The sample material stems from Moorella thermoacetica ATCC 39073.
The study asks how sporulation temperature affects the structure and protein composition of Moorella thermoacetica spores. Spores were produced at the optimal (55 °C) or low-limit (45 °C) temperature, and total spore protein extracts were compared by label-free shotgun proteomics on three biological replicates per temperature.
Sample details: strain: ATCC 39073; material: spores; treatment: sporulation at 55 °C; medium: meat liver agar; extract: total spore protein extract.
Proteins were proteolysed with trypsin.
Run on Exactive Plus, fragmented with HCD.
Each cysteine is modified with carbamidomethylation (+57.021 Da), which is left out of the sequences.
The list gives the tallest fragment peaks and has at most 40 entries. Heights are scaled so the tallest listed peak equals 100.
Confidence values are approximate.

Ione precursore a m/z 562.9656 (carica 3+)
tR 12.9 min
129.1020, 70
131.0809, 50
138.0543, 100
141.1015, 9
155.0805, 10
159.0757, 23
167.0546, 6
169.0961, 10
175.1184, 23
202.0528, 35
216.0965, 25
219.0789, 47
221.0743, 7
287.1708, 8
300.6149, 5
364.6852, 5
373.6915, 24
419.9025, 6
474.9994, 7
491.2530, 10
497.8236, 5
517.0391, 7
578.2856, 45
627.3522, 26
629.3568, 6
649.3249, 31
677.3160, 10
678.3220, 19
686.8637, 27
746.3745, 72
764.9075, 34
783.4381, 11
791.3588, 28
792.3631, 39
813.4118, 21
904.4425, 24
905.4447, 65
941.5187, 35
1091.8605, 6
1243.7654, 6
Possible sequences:
* SAGVDRQVKPASAASSR (secure, 99%)
Chemical formula: C68H119N25O25
Monoisotopic mass: 1685.8809 Da
Mass error: -3.5 ppm
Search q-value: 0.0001
Neutral mass: 1685.875 Da
Stretches of unproven order: S1-A2, R6-V8, A13-S16
Annotated peaks:
131.0809  a2+
141.1015  internal-PA-CO
159.0757  b2+
169.0961  internal-PA
175.1184  y1+
216.0965  b3+
364.6852  y8-H2O++
373.6915  y8++
491.2530  y5+
578.2856  y6+
629.3568  y12++
649.3249  y7+
686.8637  y13++
746.3745  y8+
764.9075  y15++
813.4118  b8+
941.5187  b9+